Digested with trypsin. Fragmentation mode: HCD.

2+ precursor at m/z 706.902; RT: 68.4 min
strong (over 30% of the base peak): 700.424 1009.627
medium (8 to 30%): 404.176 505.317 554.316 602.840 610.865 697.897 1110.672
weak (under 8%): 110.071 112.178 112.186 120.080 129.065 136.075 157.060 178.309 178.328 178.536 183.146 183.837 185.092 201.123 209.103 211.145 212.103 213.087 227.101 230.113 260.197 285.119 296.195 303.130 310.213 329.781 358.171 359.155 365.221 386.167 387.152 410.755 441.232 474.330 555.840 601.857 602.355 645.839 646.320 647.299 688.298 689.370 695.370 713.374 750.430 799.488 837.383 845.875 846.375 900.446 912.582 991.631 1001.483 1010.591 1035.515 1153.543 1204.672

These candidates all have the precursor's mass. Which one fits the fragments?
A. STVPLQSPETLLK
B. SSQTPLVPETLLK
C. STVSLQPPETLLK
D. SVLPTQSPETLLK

Pick B, SSQTPLVPETLLK.

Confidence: very high, 99%
Explained peaks: 260.20 = y2 +LK, 474.33 = y4 +TL, 700.42 = y6 +PE, 799.49 = y7 +V, 912.58 = y8 +L, 1009.63 = y9 +P, 505.32 = y9 2+, 1110.67 = y10 +T, 555.84 = y10 2+, 303.13 = b3 +SSQ, 404.18 = b4 +T, 713.37 = b7 +PLV, 610.87 = y11-H2O 2+, 157.06 = b2-H2O, 285.12 = b3-H2O, 386.17 = b4-H2O, 387.15 = b4-NH3, 695.37 = b7-H2O, 697.90 = parent-H2O 2+, 211.15 = internal-PL, 212.10 = internal-QT-H2O, 227.10 = internal-PE, 230.11 = internal-QT, 310.21 = internal-PLV, 441.23 = internal-PETL, 554.32 = internal-PETLL